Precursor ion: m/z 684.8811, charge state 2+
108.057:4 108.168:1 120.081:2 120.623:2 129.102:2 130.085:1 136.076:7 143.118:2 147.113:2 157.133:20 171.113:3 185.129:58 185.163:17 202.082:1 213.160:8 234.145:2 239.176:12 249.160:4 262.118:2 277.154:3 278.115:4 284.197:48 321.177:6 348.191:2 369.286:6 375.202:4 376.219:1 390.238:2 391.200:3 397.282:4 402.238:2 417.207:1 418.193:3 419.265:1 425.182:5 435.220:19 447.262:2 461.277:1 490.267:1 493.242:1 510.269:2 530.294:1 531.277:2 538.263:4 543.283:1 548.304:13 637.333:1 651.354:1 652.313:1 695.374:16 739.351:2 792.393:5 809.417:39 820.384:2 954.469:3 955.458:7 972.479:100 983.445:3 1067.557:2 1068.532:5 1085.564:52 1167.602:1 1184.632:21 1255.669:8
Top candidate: LAVIYNFLNSSK, probability 99%
Theoretical neutral mass: 1367.7449 Da
Mass error: +2.0 ppm
Cleavages seen: 11 of 11
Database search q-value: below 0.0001
Protein: TonB-dependent receptor plug (Celly_0308, F0RHN4)
Residues whose order the peaks leave open: none
Assignments:
108.057 4 ?
108.168 1 ?
120.081 2 imm F
120.623 2 ?
129.102 2 y1-H2O
130.085 1 y1-NH3
136.076 7 imm Y
143.118 2 internal AV-CO
147.113 2 y1
157.133 20 a2
171.113 3 internal AV
185.129 58 b2
185.163 17 internal VI-CO
202.082 1 internal NS
213.160 8 internal VI
234.145 2 y2
239.176 12 ?
249.160 4 internal IY-CO
262.118 2 internal NF
277.154 3 internal IY
278.115 4 internal YN
284.197 48 b3
321.177 6 y3
348.191 2 y6(2+)
369.286 6 a4
375.202 4 internal NFL
376.219 1 ?
390.238 2 ?
391.200 3 internal IYN
397.282 4 b4
402.238 2 ?
417.207 1 y4-H2O
418.193 3 y4-NH3
419.265 1 ?
425.182 5 internal YNF
435.220 19 y4
447.262 2 internal AVIY
461.277 1 ?
490.267 1 internal VIYN
493.242 1 ?
510.269 2 ?
530.294 1 y5-H2O
531.277 2 y5-NH3
538.263 4 internal IYNF
543.283 1 y9(2+)
548.304 13 y5
637.333 1 ?
651.354 1 ?
652.313 1 ?
695.374 16 y6
739.351 2 ?
792.393 5 y7-NH3
809.417 39 y7
820.384 2 ?
954.469 3 y8-H2O
955.458 7 y8-NH3
972.479 100 y8
983.445 3 ?
1067.557 2 y9-H2O
1068.532 5 y9-NH3
1085.564 52 y9
1167.602 1 y10-NH3
1184.632 21 y10
1255.669 8 y11

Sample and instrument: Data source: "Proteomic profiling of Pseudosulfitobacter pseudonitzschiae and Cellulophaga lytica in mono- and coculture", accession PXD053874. Species listed for the study: Cellulophaga lytica and Pseudosulfitobacter pseudonitzschiae. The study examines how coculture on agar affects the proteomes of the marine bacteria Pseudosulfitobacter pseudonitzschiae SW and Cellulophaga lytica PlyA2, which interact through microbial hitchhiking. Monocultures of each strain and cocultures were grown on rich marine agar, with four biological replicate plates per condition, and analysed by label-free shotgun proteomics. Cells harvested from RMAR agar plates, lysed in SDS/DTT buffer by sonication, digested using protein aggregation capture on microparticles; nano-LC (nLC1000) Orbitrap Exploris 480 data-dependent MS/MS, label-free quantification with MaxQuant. The sample: material: cells from agar colonies; medium: RMAR agar (1.2% agar). The digest was prepared with trypsin. The measurements used Orbitrap Exploris 480 as the mass spectrometer and HCD for fragmentation.